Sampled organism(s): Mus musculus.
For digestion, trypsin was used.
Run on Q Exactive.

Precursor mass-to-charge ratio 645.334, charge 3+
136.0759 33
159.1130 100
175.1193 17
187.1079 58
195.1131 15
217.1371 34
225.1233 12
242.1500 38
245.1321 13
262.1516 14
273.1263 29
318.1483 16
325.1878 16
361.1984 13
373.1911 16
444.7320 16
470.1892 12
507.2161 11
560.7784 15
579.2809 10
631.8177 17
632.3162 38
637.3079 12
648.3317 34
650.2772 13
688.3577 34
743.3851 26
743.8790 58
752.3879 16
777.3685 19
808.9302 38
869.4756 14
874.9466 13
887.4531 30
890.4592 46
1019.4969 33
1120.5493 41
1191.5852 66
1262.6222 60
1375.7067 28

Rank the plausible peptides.
SVMLQIAATELEKEESR, almost certain

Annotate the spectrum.
159.1130 -> a2 | 175.1193 -> y1 | 187.1079 -> b2 | 217.1371 -> int ML-CO | 242.1500 -> int LQ | 245.1321 -> int ML | 262.1516 -> y2 | 318.1483 -> b3 | 373.1911 -> int MLQ | 560.7784 -> y9^2+ | 631.8177 -> y11^2+ | 648.3317 -> y5 | 688.3577 -> y12^2+ | 743.3851 -> y13-H2O^2+ | 743.8790 -> y13-NH3^2+ | 752.3879 -> y13^2+ | 777.3685 -> y6 | 808.9302 -> y14^2+ | 890.4592 -> y7 | 1019.4969 -> y8 | 1120.5493 -> y9 | 1191.5852 -> y10 | 1262.6222 -> y11 | 1375.7067 -> y12

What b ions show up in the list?
b2 and b3.

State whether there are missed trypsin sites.
1, on the C-terminal side of K13.